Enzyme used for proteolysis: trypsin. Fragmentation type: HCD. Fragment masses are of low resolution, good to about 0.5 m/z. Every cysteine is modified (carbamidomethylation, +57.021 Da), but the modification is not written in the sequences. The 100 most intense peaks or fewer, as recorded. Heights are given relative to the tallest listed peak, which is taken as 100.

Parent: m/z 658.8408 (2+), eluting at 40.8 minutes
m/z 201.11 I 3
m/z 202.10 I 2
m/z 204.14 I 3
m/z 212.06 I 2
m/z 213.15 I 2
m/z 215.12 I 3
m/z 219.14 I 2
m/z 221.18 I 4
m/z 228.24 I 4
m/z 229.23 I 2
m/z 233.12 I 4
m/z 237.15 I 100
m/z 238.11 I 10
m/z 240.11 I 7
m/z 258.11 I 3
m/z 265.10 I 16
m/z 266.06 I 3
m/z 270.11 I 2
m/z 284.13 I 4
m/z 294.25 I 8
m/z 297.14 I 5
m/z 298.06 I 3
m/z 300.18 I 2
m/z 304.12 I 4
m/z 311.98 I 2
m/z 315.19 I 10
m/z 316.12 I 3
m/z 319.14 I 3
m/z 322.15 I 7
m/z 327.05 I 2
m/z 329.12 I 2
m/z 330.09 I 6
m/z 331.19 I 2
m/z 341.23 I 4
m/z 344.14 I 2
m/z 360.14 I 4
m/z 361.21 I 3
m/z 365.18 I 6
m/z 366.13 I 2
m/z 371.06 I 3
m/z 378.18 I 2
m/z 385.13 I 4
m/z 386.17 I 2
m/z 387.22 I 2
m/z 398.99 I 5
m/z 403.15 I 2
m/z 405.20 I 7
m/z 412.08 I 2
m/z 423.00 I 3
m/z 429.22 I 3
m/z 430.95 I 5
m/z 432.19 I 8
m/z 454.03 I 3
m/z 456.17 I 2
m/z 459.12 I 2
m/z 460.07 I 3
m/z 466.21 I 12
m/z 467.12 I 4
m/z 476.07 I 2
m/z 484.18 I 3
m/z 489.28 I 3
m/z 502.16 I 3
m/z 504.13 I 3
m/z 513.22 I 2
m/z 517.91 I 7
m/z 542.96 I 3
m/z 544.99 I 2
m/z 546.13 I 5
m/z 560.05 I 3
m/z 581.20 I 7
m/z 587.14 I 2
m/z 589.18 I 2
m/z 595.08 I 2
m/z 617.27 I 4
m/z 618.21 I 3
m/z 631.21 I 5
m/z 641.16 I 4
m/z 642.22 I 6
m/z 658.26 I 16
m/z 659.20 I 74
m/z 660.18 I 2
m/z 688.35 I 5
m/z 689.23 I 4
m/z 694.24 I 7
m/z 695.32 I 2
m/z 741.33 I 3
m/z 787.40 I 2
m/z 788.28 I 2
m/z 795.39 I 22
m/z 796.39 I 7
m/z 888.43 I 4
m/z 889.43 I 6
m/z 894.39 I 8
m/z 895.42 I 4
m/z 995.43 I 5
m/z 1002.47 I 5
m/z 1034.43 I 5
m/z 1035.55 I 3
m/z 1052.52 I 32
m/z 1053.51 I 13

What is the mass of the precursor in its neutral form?
The value is 1315.667 Da, the product of (m/z − 1.00728) and 2.

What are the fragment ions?
365.18 = y3, 466.21 = y4, 581.20 = y5, 795.39 = y7, 894.39 = y8, 1052.52 = y10, 265.10 = b2, 322.15 = b3, 304.12 = b3-H2O, 405.20 = b4-H2O, 504.13 = b5-H2O, 237.15 = a2, 294.25 = y2 or a3, 467.12 = y4 isotope, 796.39 = y7 isotope, 895.42 = y8 isotope, 1053.51 = y10 isotope

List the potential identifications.
TYGTVTLDTAFK
Reliability: near certain

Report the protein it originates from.
Penicillin-binding protein 4 (pbpD, P40750), residues 430 to 441.

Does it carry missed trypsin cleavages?
None were missed.

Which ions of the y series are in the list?
y3, y4, y5, y7, y8 and y10.